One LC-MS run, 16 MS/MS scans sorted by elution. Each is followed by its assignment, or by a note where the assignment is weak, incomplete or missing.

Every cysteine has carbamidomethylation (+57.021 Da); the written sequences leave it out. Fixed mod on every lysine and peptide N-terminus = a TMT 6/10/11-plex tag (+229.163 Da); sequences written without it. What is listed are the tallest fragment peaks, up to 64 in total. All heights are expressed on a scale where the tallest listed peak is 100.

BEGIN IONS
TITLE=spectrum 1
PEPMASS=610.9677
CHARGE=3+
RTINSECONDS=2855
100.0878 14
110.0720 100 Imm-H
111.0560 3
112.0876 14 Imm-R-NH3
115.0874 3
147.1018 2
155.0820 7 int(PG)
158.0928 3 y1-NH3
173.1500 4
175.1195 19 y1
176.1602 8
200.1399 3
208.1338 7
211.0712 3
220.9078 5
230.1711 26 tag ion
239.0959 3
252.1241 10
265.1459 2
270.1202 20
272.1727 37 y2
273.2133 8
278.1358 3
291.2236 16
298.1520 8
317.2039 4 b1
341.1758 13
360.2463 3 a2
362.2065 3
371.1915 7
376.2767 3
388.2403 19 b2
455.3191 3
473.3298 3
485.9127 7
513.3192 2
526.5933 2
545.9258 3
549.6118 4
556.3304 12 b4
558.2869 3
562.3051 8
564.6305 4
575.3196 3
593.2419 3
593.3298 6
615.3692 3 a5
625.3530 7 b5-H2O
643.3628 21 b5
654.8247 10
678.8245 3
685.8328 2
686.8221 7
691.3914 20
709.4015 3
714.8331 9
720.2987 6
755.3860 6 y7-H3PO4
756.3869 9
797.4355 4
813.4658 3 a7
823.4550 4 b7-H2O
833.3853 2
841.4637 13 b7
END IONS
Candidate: SAPASPTHPGLM(ox)S(ph)PR, 99%

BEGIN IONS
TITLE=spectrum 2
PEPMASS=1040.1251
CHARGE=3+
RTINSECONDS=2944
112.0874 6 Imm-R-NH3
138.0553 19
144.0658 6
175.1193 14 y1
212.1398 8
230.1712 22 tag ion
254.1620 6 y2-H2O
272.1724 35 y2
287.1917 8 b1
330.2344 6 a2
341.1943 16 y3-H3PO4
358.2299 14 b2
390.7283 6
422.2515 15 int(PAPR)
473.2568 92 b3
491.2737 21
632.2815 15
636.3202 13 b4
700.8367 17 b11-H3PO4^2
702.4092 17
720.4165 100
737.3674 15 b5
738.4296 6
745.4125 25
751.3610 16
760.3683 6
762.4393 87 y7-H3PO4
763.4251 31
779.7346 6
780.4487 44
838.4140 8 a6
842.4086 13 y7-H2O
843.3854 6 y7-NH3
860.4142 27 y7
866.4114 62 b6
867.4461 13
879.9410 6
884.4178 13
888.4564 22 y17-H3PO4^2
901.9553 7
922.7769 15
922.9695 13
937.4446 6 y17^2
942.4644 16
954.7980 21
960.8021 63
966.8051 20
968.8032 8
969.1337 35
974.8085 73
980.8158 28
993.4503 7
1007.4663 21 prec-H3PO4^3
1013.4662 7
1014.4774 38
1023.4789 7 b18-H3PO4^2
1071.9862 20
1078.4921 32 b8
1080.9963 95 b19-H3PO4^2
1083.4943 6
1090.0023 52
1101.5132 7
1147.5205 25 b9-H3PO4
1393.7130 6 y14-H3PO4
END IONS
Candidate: GADYTEPDS(ph)PREPPGGAHDPAPRS(ph)PR, 99%

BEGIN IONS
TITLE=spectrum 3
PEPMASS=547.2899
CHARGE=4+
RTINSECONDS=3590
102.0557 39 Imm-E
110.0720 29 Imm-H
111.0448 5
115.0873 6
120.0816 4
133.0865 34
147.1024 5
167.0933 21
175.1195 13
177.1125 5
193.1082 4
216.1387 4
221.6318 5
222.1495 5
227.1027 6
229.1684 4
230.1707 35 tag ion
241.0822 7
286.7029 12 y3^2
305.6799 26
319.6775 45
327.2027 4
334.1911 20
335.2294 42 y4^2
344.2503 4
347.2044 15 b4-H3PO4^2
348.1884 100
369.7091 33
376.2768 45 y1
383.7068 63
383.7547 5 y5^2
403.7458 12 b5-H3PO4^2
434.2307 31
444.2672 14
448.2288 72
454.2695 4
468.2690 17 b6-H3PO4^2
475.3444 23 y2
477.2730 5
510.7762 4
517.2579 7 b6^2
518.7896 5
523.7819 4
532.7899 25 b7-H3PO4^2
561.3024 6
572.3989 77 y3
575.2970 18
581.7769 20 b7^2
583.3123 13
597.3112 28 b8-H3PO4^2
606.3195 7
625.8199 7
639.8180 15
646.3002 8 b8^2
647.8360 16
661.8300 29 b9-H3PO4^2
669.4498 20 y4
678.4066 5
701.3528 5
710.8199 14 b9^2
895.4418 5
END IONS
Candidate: RHTS(ph)LEEEEPPPVK, 65%; else RHT(ph)SLEEEEPPPVK, 35%

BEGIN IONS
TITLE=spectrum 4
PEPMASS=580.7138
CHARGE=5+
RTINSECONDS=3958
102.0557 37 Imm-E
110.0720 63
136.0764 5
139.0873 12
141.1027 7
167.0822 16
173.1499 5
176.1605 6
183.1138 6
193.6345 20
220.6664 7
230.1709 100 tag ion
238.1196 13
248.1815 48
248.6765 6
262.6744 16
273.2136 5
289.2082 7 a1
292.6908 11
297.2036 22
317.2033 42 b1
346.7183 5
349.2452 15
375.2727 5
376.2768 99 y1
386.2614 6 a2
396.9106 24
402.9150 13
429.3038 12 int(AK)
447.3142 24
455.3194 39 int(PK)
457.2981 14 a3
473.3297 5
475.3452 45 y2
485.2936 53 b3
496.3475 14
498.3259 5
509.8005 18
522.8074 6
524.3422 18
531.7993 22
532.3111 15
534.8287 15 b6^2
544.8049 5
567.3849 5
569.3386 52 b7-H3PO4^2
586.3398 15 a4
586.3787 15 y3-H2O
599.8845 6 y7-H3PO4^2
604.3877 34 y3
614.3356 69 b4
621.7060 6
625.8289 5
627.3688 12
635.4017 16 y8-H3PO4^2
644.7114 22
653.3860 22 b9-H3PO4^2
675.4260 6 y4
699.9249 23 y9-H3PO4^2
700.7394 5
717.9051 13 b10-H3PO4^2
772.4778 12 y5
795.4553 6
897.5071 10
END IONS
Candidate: SPAEPKS(ph)PAEAKS(ph)PAEVK, 99%

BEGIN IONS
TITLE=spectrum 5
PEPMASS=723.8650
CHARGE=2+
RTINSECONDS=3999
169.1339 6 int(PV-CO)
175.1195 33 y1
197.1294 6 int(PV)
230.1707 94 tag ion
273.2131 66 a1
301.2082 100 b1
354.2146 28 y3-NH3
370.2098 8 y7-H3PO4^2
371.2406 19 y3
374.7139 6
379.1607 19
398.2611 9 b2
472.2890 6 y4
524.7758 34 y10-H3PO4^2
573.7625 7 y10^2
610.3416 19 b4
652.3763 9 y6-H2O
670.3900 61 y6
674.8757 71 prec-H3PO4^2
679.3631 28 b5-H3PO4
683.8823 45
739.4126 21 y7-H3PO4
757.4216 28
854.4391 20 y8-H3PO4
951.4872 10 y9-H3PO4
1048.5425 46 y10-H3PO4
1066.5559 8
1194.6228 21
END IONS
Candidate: APPDS(ph)PTTPVR, 99%

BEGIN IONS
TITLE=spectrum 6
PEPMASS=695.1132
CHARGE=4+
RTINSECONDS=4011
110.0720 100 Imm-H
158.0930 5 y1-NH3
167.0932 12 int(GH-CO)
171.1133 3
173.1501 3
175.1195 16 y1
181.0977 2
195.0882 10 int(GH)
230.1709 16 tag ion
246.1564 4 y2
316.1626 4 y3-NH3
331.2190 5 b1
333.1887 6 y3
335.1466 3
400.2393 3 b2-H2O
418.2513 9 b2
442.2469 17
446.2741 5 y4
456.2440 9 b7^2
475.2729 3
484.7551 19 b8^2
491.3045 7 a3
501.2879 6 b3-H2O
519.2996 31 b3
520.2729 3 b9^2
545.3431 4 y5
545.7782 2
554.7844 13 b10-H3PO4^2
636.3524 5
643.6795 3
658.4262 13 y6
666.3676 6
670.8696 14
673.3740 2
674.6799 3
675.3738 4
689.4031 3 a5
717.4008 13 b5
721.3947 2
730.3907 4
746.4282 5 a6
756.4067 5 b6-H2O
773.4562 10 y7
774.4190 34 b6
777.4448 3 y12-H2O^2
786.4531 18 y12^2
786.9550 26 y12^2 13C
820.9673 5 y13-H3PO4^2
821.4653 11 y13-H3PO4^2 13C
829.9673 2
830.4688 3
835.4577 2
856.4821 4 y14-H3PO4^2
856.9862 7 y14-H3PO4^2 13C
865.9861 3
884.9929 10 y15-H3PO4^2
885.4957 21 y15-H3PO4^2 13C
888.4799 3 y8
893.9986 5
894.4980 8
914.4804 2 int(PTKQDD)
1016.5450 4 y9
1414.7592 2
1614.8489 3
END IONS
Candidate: TSTPTGHGAS(ph)PTKQDDLVISAR, 98%

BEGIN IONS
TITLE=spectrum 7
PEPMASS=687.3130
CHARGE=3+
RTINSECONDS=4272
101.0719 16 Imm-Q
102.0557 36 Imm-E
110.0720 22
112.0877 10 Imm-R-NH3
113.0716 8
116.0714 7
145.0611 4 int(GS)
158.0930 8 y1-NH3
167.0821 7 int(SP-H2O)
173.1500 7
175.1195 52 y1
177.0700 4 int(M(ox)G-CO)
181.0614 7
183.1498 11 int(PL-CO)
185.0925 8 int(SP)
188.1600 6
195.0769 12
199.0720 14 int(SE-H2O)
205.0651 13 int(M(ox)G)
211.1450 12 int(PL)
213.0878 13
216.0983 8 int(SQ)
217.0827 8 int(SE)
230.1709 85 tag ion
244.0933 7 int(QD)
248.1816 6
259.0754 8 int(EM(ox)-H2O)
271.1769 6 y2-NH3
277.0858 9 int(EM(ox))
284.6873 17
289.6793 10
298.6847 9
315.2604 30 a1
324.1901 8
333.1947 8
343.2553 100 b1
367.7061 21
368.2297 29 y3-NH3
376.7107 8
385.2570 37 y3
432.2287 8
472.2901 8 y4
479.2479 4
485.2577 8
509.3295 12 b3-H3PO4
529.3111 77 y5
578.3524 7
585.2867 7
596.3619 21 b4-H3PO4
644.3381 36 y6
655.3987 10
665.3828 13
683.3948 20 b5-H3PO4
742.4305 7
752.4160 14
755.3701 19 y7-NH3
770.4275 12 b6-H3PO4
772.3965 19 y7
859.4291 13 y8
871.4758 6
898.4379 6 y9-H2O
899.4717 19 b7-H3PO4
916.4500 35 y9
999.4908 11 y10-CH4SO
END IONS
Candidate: LPS(ph)SSSEM(ox)GSQDGSPLR, 70%; else LPSS(ph)SSEM(ox)GSQDGSPLR, 25%

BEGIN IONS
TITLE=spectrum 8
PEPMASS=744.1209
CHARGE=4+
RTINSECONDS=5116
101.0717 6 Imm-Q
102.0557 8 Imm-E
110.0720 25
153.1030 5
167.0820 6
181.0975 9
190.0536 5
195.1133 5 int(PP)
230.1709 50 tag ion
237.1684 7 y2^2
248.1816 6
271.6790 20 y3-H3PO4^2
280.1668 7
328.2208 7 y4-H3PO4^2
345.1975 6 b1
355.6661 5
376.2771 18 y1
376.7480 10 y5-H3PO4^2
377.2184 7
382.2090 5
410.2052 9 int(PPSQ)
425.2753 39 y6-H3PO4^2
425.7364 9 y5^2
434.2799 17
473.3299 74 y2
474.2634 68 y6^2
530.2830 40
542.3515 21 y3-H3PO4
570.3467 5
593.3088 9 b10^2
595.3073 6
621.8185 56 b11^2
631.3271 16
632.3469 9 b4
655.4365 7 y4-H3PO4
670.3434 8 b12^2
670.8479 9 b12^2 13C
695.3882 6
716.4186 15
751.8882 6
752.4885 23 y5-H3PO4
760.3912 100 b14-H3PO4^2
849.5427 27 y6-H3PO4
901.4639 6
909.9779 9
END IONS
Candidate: DSSLGPGRGEGPPT(ph)PPSQPPLS(ph)PK, 98%

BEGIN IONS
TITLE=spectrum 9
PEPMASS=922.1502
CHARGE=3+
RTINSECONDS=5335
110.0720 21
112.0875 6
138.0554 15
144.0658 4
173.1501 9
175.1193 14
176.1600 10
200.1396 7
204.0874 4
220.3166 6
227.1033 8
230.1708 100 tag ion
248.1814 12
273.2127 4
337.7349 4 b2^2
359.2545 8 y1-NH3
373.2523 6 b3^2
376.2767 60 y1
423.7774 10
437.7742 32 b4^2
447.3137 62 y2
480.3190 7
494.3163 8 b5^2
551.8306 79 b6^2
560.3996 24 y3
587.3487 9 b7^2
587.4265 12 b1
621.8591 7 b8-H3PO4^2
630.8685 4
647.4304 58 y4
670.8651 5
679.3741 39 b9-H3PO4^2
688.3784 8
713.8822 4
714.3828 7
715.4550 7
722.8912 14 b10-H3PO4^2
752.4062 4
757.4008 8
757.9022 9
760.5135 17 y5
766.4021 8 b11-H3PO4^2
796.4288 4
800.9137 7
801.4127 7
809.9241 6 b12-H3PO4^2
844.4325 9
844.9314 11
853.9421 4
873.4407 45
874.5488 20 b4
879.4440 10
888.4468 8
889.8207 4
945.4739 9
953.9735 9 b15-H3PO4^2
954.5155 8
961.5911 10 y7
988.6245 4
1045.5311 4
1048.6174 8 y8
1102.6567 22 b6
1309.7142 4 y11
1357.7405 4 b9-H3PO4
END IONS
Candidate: KSAELDAS(ph)DSSSSSNLSLAK, 95%; else KSAELDASDS(ph)SSSSNLSLAK, 5%

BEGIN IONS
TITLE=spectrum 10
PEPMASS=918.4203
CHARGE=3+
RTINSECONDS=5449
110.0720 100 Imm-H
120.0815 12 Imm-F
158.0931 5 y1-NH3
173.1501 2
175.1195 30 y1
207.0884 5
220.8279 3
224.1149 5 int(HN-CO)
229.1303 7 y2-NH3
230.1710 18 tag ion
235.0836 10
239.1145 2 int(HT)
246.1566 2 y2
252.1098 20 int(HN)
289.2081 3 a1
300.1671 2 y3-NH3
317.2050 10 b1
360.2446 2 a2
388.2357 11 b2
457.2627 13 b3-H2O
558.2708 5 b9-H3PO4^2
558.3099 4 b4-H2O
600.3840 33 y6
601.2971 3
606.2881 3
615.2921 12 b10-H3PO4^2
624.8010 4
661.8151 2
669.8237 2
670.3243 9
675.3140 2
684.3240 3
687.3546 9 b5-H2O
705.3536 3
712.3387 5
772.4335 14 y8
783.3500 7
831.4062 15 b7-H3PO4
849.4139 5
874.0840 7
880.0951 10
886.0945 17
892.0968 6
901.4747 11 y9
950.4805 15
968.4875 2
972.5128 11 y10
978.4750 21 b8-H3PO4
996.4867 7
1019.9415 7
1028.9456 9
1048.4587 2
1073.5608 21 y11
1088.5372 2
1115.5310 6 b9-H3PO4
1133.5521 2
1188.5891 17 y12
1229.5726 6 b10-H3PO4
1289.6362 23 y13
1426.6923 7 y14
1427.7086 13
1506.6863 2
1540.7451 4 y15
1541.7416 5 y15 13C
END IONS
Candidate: SASTES(ph)GFHNHTDTAEGDVLAAAR, 55%; else SAS(ph)TESGFHNHTDTAEGDVLAAAR, 25%; else SAST(ph)ESGFHNHTDTAEGDVLAAAR, 15%

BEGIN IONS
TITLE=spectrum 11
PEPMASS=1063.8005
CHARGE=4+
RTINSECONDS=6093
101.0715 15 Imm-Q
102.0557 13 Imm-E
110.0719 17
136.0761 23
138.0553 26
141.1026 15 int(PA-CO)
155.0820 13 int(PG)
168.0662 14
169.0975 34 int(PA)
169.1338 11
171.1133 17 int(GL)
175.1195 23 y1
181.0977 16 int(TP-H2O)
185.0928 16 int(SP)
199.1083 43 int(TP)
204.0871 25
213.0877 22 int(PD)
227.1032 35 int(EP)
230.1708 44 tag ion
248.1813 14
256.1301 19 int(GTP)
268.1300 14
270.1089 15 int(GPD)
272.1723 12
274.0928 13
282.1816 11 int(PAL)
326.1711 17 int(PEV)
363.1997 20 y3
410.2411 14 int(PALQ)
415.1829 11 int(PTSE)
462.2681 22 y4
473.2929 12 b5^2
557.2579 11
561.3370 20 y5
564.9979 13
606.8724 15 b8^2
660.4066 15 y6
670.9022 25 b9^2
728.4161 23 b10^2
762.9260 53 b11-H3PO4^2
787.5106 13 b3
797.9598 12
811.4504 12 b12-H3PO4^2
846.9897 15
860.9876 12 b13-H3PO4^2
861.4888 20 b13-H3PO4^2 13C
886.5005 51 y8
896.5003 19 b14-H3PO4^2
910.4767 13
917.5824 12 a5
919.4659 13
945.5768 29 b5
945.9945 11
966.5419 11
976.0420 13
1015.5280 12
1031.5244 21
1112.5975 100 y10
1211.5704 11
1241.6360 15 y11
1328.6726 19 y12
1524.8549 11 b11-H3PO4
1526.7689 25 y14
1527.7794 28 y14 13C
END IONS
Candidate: AKEGTPGLQDS(ph)PVAASPALQGPDPTSEPEPEVVVTSR, 99%

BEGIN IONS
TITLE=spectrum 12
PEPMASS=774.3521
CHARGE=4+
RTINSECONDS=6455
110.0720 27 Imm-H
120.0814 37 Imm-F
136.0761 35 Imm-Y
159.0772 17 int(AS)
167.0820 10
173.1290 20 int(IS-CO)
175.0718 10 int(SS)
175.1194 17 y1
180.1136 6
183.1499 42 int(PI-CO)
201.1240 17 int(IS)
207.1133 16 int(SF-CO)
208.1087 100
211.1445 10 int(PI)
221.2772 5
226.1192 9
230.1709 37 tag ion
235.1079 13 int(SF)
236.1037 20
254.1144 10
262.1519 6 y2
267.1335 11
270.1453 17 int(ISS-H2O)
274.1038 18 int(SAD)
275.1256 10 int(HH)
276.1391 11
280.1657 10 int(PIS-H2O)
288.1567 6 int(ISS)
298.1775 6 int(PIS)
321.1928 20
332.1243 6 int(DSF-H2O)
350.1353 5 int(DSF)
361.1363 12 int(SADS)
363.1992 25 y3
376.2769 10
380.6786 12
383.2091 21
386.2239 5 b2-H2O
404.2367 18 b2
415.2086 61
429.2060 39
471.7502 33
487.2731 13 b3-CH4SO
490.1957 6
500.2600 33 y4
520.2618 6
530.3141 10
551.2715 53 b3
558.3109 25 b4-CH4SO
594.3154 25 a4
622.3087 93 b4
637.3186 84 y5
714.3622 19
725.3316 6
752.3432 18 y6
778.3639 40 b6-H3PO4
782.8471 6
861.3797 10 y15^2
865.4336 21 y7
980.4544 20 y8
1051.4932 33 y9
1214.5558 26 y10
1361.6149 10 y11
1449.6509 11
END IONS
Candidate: SSM(ox)ASS(ph)PISSISADSFYADIDHHTSR, 75%; else SSM(ox)AS(ph)SPISSISADSFYADIDHHTSR, 20%

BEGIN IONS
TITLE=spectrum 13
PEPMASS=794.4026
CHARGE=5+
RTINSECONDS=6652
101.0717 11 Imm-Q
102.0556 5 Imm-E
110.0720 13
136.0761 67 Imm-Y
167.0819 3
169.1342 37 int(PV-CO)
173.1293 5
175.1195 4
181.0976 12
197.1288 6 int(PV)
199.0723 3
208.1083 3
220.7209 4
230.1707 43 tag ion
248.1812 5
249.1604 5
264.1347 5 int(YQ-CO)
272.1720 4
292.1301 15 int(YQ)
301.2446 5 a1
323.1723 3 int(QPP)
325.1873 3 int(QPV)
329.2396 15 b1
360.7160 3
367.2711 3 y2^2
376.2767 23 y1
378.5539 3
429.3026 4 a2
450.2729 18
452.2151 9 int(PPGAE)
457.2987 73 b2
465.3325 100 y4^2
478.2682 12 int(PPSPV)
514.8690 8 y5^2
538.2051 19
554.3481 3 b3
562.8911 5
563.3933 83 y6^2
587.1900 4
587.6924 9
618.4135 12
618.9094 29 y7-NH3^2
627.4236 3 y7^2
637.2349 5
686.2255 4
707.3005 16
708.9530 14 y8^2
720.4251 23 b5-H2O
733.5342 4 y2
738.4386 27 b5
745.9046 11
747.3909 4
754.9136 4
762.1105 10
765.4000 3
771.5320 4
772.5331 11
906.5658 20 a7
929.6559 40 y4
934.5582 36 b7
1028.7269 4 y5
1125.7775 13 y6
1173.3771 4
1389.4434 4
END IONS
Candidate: VQPPSPVPPGAEAS(ph)DS(ph)SDDESLYQPVPVKK, 15%; else VQPPSPVPPGAEAS(ph)DSS(ph)DDESLYQPVPVKK, 15%; else VQPPSPVPPGAEASDS(ph)S(ph)DDESLYQPVPVKK, 15%; else VQPPSPVPPGAEAS(ph)DSSDDES(ph)LYQPVPVKK, 10%; else something unlisted, 45%

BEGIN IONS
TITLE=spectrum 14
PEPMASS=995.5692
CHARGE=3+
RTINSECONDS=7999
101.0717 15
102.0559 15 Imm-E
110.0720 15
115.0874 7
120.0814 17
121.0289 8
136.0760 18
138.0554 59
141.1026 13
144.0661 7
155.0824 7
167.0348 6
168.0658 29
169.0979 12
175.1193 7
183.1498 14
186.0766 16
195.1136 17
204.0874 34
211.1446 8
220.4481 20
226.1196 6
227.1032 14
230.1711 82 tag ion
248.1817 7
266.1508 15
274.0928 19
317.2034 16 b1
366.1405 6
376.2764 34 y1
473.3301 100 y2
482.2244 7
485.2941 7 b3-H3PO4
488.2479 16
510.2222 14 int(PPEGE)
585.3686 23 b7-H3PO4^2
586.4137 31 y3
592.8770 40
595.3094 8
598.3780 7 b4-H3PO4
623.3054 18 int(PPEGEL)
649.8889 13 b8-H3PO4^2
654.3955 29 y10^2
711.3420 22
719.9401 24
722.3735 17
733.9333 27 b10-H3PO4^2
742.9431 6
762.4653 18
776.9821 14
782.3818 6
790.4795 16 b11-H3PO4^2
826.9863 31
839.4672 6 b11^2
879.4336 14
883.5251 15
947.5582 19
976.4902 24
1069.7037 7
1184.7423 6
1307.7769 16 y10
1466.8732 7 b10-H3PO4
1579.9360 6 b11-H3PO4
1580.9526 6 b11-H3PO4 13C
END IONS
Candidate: SVS(ph)LVKDEPALPPEGELVLPK, 95%

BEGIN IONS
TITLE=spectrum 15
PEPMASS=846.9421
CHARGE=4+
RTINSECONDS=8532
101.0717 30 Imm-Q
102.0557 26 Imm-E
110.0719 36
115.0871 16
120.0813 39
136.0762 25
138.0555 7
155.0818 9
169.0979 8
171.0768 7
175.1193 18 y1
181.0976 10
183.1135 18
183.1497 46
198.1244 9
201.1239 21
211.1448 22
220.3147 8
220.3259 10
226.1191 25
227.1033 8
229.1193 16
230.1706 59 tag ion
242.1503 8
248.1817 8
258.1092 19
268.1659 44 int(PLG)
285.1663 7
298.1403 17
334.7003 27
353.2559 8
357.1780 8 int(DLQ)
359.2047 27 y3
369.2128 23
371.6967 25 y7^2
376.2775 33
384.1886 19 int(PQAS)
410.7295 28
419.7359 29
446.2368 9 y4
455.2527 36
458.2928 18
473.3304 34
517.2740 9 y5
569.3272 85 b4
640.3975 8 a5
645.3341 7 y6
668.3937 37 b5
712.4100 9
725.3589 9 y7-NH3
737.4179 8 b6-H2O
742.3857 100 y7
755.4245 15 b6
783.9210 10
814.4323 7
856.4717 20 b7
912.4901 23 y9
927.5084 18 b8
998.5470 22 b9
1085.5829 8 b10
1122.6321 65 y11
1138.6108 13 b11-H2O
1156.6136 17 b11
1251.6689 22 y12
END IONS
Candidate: GPGQVSTAASALS(ph)LDLQEVEPLGLPQASPSR, 98%

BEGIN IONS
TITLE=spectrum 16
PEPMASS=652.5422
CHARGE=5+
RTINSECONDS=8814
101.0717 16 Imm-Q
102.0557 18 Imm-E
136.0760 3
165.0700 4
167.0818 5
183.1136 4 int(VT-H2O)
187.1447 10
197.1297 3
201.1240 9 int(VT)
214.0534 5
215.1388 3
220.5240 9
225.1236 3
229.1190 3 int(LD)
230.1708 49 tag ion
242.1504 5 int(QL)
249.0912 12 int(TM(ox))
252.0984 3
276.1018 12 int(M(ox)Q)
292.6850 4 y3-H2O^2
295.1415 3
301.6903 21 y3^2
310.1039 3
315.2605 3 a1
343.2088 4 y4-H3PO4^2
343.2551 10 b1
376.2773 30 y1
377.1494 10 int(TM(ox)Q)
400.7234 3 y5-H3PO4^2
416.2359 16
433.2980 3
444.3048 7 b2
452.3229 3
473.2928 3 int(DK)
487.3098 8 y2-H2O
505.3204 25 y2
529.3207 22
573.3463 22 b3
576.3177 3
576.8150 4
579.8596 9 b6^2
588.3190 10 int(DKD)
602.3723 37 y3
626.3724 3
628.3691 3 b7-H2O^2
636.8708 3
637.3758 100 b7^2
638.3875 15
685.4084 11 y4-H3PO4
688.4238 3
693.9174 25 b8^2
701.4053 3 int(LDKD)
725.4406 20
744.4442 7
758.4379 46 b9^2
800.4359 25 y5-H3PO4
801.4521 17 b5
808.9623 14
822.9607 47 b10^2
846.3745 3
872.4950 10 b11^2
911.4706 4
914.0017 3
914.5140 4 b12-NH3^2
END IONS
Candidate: ITELDKDLEEVTM(ox)QLQDT(ph)PEK, 99%

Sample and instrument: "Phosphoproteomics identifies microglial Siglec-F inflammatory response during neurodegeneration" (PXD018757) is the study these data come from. Biological source: Mus musculus. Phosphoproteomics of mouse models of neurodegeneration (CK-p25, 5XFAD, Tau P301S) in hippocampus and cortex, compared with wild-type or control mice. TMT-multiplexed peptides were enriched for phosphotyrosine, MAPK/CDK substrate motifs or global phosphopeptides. Recorded for this sample: method: TMT labelled, phosphopeptide enrichment, LC-MS/MS. Enzyme: trypsin. The technique used to fragment the peptides was HCD.